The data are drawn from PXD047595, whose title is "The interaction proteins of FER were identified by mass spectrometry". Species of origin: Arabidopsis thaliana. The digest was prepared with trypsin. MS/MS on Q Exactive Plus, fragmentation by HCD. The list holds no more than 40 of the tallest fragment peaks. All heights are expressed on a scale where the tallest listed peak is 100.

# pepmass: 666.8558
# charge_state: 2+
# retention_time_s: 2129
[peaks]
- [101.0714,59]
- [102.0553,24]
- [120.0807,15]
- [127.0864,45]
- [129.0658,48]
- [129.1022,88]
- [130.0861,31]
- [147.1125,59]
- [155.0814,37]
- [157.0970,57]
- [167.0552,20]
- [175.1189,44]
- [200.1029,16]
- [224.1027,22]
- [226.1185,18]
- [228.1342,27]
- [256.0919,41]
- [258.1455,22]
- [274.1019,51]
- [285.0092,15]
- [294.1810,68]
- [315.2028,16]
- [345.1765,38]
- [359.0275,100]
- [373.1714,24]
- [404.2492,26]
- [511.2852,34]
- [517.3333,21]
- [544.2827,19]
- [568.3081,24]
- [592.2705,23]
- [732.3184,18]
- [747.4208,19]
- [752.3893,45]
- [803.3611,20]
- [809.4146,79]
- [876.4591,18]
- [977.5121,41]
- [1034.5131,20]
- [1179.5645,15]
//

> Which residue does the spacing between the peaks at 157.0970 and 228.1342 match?
The gap equals 71.0372 and corresponds to alanine (A), which has a residue mass of 71.0371.

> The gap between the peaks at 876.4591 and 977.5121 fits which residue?
The gap is 101.0530, which matches threonine (T), residue mass 101.0477.

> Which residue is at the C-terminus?
It is lysine (K).

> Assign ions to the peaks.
{"y1 +K": 147.1125, "y3 +KE": 404.2492, "y4 +L": 517.3333, "y6 +TE": 747.4208, "y7 +E": 876.4591, "y8 +T": 977.5121, "b2 +VG": 157.0970, "b3 +A": 228.1342, "y1-NH3": 130.0861, "y2-H2O": 258.1455, "y9-H2O++": 544.2827, "a2": 129.1022, "imm(Q)": 101.0714, "imm(E)": 102.0553}

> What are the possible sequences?
VGAQTETELKEK [0.99]

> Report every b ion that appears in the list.
b2 and b3.

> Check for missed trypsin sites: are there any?
Cleavage did not occur after K10; the total is 1.